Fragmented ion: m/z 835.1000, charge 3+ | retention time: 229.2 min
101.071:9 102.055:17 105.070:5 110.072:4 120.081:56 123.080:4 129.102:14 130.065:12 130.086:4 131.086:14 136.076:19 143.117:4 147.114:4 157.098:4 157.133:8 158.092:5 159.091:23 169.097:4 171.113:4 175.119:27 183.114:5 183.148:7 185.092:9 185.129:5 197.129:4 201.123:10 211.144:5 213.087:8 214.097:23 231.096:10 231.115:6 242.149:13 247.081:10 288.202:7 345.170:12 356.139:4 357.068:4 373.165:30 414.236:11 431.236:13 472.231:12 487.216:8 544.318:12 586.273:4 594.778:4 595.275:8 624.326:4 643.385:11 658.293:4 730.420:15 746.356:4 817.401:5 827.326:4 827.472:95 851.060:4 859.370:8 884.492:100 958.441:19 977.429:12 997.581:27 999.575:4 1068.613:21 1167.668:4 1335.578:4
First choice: WWVADSNVFTEVAIGPSVLNAAR selected as M+1
Posterior probability: 90%
Chemical formula: C115H172N30O33
Share of listed intensity explained: 71%
Bond coverage: 15 of 22
From protein: Isoleucine--tRNA ligase, mitochondrial (IARS2, Q9NSE4)
Organism: Homo sapiens
Order taken from the database: A4-D5, S6-N7, F9-E11, N20-A22
Labelled peaks: 884.492 y9, 827.472 y8, 120.081 Imm-F, 373.165 b2, 997.581 y10, 175.119 y1, 159.091 Imm-W, 1068.613 y11, 958.441 b8, 102.055 Imm-E, 730.420 y7, 431.236 y4, 242.149 internal AIG, 544.318 y5, 472.231 b3, 345.170 a2, 643.385 y6, 414.236 y8²⁺, 231.096 internal TE, 185.092 internal PS, 859.370 b7, 157.133 internal AI-CO, 213.087 internal TE-H2O, 158.092 y1-NH3, 185.129 internal AI, 1335.578 b11, 1167.668 y12, 171.113 internal VA, 658.293 b5, 143.117 internal VA-CO, 157.098 internal PS-CO

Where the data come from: The sample comes from Homo sapiens. Experimental condition: material: peripheral blood mononuclear cells; treatment: untreated control; extract: cytoplasmic proteins; method: LC-MS/MS, Q Exactive. enzyme=trypsin. Ion dissociation was performed by HCD.